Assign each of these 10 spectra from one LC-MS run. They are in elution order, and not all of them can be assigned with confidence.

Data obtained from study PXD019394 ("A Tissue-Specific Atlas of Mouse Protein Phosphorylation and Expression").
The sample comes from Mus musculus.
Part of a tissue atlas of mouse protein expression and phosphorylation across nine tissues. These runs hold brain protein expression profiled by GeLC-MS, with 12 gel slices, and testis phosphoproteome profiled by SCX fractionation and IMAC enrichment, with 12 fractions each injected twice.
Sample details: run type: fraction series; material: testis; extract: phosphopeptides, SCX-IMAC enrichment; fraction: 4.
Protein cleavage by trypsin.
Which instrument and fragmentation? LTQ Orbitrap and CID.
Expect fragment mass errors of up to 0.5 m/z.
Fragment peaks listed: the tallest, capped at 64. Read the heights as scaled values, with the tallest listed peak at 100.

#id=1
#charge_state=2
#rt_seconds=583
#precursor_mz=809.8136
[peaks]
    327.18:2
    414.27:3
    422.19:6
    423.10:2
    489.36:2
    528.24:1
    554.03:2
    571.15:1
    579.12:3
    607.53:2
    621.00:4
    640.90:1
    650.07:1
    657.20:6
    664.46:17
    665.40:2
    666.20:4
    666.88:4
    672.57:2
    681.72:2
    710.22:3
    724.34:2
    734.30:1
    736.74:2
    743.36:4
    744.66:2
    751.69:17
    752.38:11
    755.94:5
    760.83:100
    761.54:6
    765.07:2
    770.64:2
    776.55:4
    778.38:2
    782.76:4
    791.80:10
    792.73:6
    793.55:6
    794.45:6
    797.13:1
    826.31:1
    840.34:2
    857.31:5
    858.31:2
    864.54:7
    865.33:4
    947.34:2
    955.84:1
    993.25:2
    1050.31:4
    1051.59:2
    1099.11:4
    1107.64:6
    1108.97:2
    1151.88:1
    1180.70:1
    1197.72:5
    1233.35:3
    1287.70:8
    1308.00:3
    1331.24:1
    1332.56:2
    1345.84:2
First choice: ASEGS(ph)GGEAEGGQSTSK
ID confidence: good, 90%
Runners-up: AS(ph)EGSGGEAEGGQSTSK (speculative, 10%)
The doubt is over which residue is modified.
Monoisotopic mass: 1617.6156 Da
Precursor mass error: -1.8 ppm
Intensity explained: 49%
Bonds covered: 5 of 16
Peak assignments for the first candidate: 760.83 [p-H3PO4++] | 664.46 [y7] | 1287.70 [b15-H3PO4] | 864.54 [y9] | 793.55 [y8] | 1107.64 [y12] | 857.31 [b10-H3PO4] | 776.55 [y8-NH3] | 414.27 [b5-H3PO4] | 858.31 [b10-H3PO4 M+1] | 607.53 [y6] | 327.18 [b4-H2O] | 665.40 [y7 M+1] | 528.24 [b7-H3PO4]

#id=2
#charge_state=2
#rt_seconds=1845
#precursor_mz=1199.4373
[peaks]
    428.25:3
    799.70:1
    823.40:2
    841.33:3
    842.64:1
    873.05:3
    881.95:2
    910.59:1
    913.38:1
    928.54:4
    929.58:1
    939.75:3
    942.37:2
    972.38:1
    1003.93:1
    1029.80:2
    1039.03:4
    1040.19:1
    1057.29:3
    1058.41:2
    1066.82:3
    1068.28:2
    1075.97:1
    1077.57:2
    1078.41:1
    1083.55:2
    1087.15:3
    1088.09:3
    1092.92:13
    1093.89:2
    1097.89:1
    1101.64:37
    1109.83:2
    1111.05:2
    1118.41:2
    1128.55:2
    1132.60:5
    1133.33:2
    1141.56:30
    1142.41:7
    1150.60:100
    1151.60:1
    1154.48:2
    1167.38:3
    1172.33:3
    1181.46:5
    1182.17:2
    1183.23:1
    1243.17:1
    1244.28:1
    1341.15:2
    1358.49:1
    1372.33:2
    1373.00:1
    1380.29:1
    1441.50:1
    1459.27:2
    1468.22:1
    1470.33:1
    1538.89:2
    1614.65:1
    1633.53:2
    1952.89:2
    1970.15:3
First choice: S(ph)GS(ph)EDEM(ox)KDADESPGSGDAPLK
ID confidence: firm, 99%
Monoisotopic mass: 2396.8604 Da
Precursor mass error: -0.2 ppm
Intensity explained: 41%
Bonds covered: 5 of 21
Peak assignments: 1150.60 [p-H3PO4++] | 1087.15 [y20++] | 1172.33 [y12] | 841.33 [y9] | 428.25 [y4] | 1066.82 [y21-H3PO4++] | 823.40 [y9-H2O] | 1633.53 [y16] | 1459.27 [b13-H3PO4] | 1372.33 [b12-H3PO4] | 1243.17 [b11-H3PO4] | 1244.28 [b11-H3PO4 M+1]

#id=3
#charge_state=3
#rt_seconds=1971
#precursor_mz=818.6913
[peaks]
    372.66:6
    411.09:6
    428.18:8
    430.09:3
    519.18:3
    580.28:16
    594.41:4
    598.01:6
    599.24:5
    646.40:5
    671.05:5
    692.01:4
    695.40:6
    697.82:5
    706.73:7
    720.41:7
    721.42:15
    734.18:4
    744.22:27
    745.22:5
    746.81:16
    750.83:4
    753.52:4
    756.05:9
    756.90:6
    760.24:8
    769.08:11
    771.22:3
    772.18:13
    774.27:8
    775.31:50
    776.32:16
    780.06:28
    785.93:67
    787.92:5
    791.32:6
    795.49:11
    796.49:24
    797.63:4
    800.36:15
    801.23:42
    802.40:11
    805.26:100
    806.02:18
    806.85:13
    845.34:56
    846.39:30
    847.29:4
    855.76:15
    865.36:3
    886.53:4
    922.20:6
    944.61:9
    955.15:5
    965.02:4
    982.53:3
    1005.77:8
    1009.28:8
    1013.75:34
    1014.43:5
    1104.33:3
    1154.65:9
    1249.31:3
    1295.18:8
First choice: QGGGQPSSFS(ph)PGQSQVTPQDQEK
ID confidence: tentative, 55%
Runners-up: QGGGQPSS(ph)FSPGQSQVTPQDQEK (speculative, 30%); QGGGQPS(ph)SFSPGQSQVTPQDQEK (speculative, 5%)
The doubt is over which residue is modified.
Peak assignments for the first candidate: 805.26 [b16++ or y14++] | 785.93 [p-H3PO4+++] | 845.34 [y7] | 1013.75 [y18++] | 744.22 [y6] | 746.81 [b15-H2O++] | 580.28 [y10++] | 721.42 [y13++] | 855.76 [b17++ or b18-H3PO4++] | 1154.65 [b22++ or y22-H2O++] | 756.05 [b15++ or y14-H3PO4++] | 944.61 [y8] | 428.18 [b5] | 706.73 [b15-H3PO4++] | 411.09 [b5-NH3] | 922.20 [y16++] | 372.66 [y6++] | 745.22 [y6 M+1] | 692.01 [b14++] | 965.02 [y18-H3PO4++] | 519.18 [y4]

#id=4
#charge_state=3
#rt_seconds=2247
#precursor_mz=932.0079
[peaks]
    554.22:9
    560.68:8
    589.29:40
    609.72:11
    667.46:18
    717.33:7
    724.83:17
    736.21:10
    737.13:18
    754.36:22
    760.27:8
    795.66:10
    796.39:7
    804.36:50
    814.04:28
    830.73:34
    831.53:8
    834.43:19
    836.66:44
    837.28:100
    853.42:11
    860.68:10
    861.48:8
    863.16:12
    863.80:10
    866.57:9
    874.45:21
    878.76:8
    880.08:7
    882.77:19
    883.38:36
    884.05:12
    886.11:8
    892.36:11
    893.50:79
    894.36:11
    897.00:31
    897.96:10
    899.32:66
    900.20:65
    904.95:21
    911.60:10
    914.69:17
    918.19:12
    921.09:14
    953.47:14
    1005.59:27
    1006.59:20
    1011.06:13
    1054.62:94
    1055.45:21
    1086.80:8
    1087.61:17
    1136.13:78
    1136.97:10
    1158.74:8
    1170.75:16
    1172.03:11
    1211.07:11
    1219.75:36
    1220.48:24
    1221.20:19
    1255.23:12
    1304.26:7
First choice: TSS(ph)PAYSDISDAADDGGS(ph)DSRSEGMR
ID confidence: tentative, 40%
Runners-up: TSS(ph)PAYSDISDAADDGGSDSRS(ph)EGMR (speculative, 20%); TSS(ph)PAYSDISDAADDGGSDS(ph)RSEGMR (speculative, 10%); TS(ph)SPAYSDISDAADDGGS(ph)DSRSEGMR (speculative, 10%); something unlisted (speculative, 20%)
The doubt is over which residue is modified.
Peak assignments for the first candidate: 1054.62 [y20++] | 1136.13 [y21++] | 899.32 [p-H3PO4+++] | 804.36 [y16-H3PO4++ or y7-H2O] | 589.29 [b6-H3PO4] | 1219.75 [y23++] | 897.00 [y17++] | 1005.59 [y20-H3PO4++] | 667.46 [y12++] | 724.83 [y13++] | 953.47 [y18++] | 1011.06 [y19++] | 853.42 [y16++] | 609.72 [y11++] | 795.66 [y15++] | 560.68 [y11-H3PO4++] | 760.27 [y14++] | 717.33 [y6-H2O]

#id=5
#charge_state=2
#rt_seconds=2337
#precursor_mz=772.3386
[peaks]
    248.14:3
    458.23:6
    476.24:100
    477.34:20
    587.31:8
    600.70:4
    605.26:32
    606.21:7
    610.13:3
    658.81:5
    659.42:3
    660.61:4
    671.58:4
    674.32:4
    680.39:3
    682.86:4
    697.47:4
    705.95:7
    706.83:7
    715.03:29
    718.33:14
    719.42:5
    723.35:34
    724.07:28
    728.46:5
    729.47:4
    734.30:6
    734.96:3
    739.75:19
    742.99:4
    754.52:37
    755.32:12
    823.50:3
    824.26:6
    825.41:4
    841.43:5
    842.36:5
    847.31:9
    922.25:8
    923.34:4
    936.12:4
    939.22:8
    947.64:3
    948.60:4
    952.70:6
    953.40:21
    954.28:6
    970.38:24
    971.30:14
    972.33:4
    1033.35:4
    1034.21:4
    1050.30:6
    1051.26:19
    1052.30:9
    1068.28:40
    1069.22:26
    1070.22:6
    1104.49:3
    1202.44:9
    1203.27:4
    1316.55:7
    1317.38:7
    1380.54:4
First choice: NLNSS(ph)TELEPMTK
ID confidence: tentative, 50%
Runners-up: NLNS(ph)STELEPMTK (tentative, 50%)
The doubt is over which residue is modified.
Peak assignments for the first candidate: 476.24 [y4] | 1068.28 [b9] | 723.35 [p-H3PO4++] | 605.26 [y5] | 1069.22 [b9 M+1] | 970.38 [b9-H3PO4] | 477.34 [y4 M+1] | 1051.26 [b9-NH3] | 971.30 [b9-H3PO4 M+1] | 718.33 [y6] | 847.31 [y7] | 1202.44 [y10] | 1052.30 [b9-NH3 M+1] | 939.22 [b8] | 922.25 [b8-NH3] | 587.31 [y5-H2O] | 606.21 [y5 M+1] | 1316.55 [y11] | 458.23 [y4-H2O] | 1050.30 [b9-H2O] | 841.43 [b8-H3PO4] | 658.81 [y11++] | 719.42 [y6 M+1] | 923.34 [b8-NH3 M+1] | 1203.27 [y10 M+1] | 1380.54 [b12-NH3] | 1104.49 [y10-H3PO4] | 248.14 [y2]

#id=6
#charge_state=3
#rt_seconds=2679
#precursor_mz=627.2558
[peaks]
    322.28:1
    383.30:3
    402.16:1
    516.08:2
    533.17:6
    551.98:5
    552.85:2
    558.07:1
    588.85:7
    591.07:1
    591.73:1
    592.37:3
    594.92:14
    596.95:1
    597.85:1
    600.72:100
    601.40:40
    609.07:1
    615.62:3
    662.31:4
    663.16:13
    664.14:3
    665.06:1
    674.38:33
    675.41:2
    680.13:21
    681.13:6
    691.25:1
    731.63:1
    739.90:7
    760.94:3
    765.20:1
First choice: MNGVMFPGNS(ph)PNYTDR
ID confidence: good, 90%
Monoisotopic mass: 1878.7430 Da
Precursor mass error: +1.4 ppm
Intensity explained: 73%
Bonds covered: 4 of 15
Peak assignments: 600.72 [y10++] | 674.38 [y11++] | 680.13 [b6] | 594.92 [p-H3PO4+++] | 663.16 [b6-NH3] | 739.90 [y12++] | 533.17 [b5] | 681.13 [b6 M+1] | 662.31 [b6-H2O] | 664.14 [b6-NH3 M+1] | 383.30 [y6++] | 516.08 [b5-NH3]

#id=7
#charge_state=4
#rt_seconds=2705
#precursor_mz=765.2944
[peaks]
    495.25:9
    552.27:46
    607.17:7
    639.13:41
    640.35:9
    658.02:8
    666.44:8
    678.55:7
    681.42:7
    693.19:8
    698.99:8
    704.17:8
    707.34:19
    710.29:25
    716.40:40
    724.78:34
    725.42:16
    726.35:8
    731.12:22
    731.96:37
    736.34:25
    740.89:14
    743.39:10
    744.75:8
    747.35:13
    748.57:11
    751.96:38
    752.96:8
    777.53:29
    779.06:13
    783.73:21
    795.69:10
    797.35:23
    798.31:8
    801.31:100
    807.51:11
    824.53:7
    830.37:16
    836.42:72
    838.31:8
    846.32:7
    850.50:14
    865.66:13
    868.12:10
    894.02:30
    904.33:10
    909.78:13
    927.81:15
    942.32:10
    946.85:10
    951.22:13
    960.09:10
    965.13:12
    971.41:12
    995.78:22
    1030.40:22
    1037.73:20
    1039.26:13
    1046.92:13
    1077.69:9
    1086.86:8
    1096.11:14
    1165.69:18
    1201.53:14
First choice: DS(ph)QDTSAEQS(ph)DHDDEVASLASASGGFGSK
ID confidence: speculative, 20%
Runners-up: DSQDTS(ph)AEQS(ph)DHDDEVASLASASGGFGSK (speculative, 20%); DS(ph)QDTS(ph)AEQSDHDDEVASLASASGGFGSK (speculative, 15%); DSQDT(ph)SAEQS(ph)DHDDEVASLASASGGFGSK (speculative, 10%); something unlisted (speculative, 35%)
The doubt is over which residue is modified.
Peak assignments for the first candidate: 552.27 [y6] | 639.13 [y7] | 710.29 [y8] | 797.35 [y9] | 995.78 [b17++] | 1096.11 [b19++] | 740.89 [p-H3PO4++++] | 1039.26 [b18++] | 1046.92 [b19-H3PO4++] | 946.85 [b17-H3PO4++] | 868.12 [y18++] | 960.09 [y20-H3PO4++ or b16++] | 495.25 [y5] | 798.31 [y9 M+1] | 846.32 [b14++]

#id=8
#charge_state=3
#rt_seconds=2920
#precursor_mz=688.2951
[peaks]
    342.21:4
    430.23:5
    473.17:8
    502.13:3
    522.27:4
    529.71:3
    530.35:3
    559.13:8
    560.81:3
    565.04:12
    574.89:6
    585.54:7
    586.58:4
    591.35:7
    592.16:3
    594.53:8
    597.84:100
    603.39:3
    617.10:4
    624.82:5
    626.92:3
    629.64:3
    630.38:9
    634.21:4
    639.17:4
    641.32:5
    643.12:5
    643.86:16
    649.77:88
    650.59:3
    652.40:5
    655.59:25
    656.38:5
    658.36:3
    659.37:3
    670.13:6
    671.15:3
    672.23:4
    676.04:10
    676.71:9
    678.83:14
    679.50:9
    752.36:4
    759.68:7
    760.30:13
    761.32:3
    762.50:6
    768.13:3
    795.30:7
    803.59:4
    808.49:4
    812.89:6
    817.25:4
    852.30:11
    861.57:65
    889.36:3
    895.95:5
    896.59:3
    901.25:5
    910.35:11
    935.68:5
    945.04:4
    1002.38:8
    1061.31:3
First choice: SSS(ph)PTS(ph)PTRLEAQMWPK
ID confidence: fair, 75%
Runners-up: SSSPT(ph)S(ph)PTRLEAQMWPK (speculative, 10%); something unlisted (speculative, 15%)
The doubt is over which residue is modified.
Peak assignments for the first candidate: 597.84 [y15-H3PO4+++] | 861.57 [y14++ or b15-H3PO4++] | 655.59 [p-H3PO4+++] | 678.83 [y11++ or b12-H2O++] | 760.30 [y6] | 910.35 [b15++ or b16-H3PO4++] | 630.38 [y10++ or y15+++] | 1002.38 [y8] | 762.50 [y12++] | 430.23 [y3] | 342.21 [b3] | 945.04 [y15++] | 889.36 [y7] | 603.39 [b11-H3PO4++] | 1061.31 [b9] | 761.32 [y6 M+1]

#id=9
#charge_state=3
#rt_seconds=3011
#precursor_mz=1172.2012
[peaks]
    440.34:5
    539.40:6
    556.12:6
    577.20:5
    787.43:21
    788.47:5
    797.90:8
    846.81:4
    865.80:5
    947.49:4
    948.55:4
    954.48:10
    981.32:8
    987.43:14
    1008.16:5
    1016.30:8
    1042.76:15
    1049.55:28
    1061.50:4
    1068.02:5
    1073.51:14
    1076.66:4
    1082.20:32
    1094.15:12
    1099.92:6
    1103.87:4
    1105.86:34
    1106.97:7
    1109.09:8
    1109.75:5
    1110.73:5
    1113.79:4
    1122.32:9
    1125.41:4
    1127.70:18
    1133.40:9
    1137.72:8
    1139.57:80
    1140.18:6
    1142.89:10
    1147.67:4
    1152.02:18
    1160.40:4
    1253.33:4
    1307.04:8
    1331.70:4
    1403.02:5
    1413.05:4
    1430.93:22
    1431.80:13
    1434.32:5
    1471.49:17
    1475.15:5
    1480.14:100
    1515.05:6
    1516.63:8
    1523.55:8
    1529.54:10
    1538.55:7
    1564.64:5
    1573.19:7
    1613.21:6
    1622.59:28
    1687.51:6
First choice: AQAPTSPPC(cam)NSTPSSLLLNC(cam)S(ph)PSLS(ph)PLHPAPR
ID confidence: tentative, 60%
Runners-up: AQAPTSPPC(cam)NSTPSSLLLNC(cam)SPS(ph)LS(ph)PLHPAPR (speculative, 25%); something unlisted (speculative, 15%)
The doubt is over which residue is modified.
Peak assignments for the first candidate: 1480.14 [y26++] | 1139.57 [p-H3PO4+++] | 1105.86 [y30+++] | 1082.20 [y29+++] | 1622.59 [b30++ or y29++] | 787.43 [y7] | 1152.02 [y20++] | 1471.49 [y26-H2O++ or y26-NH3++] | 987.43 [y26+++] | 1073.51 [y30-H3PO4+++] | 954.48 [y8] | 1529.54 [b28-H2O++ or b28-NH3++] | 1523.55 [y27++] | 797.90 [y14-H3PO4++] | 1573.19 [b30-H3PO4++] | 440.34 [y4] | 788.47 [y7 M+1] | 1413.05 [b26++]

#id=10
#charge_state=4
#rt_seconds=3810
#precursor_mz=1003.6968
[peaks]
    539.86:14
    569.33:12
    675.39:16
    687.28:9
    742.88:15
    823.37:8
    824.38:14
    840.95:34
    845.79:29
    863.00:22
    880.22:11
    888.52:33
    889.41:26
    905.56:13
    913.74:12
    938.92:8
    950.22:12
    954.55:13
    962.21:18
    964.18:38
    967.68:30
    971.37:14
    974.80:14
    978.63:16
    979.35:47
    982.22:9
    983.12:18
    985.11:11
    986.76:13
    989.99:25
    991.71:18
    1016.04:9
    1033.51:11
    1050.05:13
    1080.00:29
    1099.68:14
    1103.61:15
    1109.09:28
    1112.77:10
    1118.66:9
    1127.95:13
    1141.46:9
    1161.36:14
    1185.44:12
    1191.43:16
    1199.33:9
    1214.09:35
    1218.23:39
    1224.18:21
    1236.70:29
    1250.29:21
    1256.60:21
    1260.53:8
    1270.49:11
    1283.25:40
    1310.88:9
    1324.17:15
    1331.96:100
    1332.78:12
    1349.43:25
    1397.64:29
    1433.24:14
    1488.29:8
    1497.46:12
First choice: DQAQFLADEEAMPALFSALSVSS(ph)TERT(ph)PPSSSEQPK
ID confidence: speculative, 10%
Runners-up: DQAQFLADEEAMPALFSALSVSSTERT(ph)PPSSS(ph)EQPK (speculative, 10%); DQAQFLADEEAMPALFSALSVSSTERTPPSS(ph)S(ph)EQPK (speculative, 5%); DQAQFLADEEAMPALFSALSVSSTERT(ph)PPSS(ph)SEQPK (speculative, 5%); something unlisted (fair, 70%)
The doubt is over which residue is modified.
Peak assignments for the first candidate: 1331.96 [y24++] | 979.35 [p-H3PO4++++] | 1283.25 [y24-H3PO4++ or y23++] | 1218.23 [b11] | 888.52 [y24+++] | 1397.64 [y25++] | 845.79 [y14++] | 1349.43 [b12] | 989.99 [y18-H3PO4++] | 1191.43 [y21++] | 1161.36 [b22++] | 1433.24 [y26++] | 1497.46 [y27++] | 569.33 [y10++] | 1016.04 [b19-H2O++] | 938.92 [y16++]